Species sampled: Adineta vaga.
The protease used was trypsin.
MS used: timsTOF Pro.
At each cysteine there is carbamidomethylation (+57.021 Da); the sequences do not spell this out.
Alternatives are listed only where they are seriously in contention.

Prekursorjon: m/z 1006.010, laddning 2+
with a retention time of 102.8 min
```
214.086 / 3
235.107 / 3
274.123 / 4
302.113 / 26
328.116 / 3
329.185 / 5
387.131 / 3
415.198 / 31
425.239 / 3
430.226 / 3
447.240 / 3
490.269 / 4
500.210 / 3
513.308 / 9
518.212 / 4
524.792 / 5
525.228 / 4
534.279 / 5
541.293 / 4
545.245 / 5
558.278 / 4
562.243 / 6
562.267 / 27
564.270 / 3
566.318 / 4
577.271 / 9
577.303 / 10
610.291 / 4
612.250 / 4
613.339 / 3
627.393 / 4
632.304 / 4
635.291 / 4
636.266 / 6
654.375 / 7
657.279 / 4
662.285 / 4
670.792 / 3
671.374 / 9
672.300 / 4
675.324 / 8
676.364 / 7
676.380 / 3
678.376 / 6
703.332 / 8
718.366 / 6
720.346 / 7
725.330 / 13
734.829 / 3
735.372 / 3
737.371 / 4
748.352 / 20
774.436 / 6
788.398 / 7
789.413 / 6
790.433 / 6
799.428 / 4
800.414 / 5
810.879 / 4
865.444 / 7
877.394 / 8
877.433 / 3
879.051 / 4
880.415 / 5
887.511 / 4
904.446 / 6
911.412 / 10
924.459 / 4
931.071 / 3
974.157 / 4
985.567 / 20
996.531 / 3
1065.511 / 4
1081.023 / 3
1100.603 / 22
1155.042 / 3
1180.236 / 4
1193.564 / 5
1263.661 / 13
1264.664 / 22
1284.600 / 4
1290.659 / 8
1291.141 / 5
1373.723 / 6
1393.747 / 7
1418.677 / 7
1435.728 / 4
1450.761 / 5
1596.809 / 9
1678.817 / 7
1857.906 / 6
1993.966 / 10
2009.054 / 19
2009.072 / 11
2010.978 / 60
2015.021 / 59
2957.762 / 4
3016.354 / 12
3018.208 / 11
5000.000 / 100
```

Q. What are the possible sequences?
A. DWLFWYDPLVVFDPAK (confidence 99%)

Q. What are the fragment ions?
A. 274.123 a2, 302.113 b2, 415.198 b3, 425.239 DPLV internal, 430.226 y4, 447.240 WLF internal, 562.267 b4, 577.303 y5, 612.250 FWYD internal, 671.374 PLVVFD internal, 676.364 y6, 720.346 a5, 748.352 b5, 911.412 b6, 985.567 y9, 1100.603 y10, 1263.661 y11, 1596.809 y13, 1678.817 b13-H2O